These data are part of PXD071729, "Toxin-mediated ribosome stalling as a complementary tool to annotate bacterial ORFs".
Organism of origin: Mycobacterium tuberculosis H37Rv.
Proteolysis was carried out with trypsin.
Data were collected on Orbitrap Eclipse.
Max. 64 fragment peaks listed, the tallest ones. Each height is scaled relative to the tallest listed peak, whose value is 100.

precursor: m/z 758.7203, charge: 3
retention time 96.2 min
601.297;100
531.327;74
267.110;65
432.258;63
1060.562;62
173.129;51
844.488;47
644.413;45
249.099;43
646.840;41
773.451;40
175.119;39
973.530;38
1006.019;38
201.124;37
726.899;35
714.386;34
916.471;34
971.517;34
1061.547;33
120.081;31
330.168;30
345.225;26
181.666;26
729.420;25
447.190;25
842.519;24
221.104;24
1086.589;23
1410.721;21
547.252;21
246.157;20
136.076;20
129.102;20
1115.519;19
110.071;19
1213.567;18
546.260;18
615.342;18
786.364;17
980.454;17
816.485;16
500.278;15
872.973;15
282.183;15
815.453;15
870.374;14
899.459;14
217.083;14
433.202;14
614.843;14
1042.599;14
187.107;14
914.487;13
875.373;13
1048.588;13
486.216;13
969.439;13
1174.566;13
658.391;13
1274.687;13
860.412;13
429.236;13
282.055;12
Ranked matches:
- SIEVANESGIDVSEAELVSVAR (high)
Modified residues: none; Molecular formula: C95H160N26O38; Precursor error: +0.2 ppm; Matched intensity: 37%; Backbone bonds with an ion: 15 of 21; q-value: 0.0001; Organism: Mycobacterium tuberculosis; Observed mass: 2273.139 Da; Order not shown by the fragments: S1-I2, N6-D11
Peak annotations:
175.119: y1
246.157: y2
345.225: y3
432.258: y4
531.327: y5
644.413: y6
773.451: y7
844.488: y8
973.530: y9
1060.562: y10
201.124: b2
330.168: b3
429.236: b4
500.278: b5
1115.519: b11
870.374: b9-NH3
173.129: a2